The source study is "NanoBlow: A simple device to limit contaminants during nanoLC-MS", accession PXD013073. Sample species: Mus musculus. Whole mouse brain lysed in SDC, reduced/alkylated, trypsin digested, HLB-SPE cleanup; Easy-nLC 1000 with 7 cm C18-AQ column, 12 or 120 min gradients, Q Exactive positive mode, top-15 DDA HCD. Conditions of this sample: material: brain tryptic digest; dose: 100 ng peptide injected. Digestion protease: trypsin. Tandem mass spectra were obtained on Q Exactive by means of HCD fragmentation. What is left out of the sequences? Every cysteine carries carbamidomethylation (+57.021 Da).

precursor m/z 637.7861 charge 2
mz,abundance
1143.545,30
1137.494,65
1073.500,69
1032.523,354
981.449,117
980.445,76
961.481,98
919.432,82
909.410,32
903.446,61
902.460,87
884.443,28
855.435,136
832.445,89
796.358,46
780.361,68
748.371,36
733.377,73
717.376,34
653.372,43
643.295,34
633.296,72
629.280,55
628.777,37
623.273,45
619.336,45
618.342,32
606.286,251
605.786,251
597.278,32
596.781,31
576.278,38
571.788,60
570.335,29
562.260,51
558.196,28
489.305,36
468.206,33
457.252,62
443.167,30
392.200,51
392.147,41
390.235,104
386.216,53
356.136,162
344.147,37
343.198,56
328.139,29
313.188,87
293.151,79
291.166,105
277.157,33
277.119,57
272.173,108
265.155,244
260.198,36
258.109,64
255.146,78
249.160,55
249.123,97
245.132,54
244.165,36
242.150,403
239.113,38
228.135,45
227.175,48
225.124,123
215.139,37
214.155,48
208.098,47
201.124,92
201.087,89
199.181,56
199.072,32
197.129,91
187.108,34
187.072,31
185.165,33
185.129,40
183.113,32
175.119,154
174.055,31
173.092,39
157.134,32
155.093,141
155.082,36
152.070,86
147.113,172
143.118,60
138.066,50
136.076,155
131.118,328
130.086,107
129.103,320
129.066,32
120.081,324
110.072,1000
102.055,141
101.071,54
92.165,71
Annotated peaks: 175.119 y1; 272.173 y2; 386.216 y3; 457.252 y4; 570.335 y5; 717.376 y6; 919.432 y8; 1137.494 y9; 356.136 b2; 443.167 b3; 558.196 b4; 255.146 y2-NH3; 277.157 y5-NH3++; 653.372 y6-CH4SO; 855.435 y8-CH4SO; 1073.500 y9-CH4SO; 328.139 a2; 605.786 parent-CH4SO++; 628.777 parent-H2O++; 629.280 parent-NH3++; 110.072 imm(H); 606.286 parent-CH4SO++ isotope
Hits:
1) HW[+31.9898]SDM[+15.9949]LANPR 0.75
Neutral mass: 1273.558 Da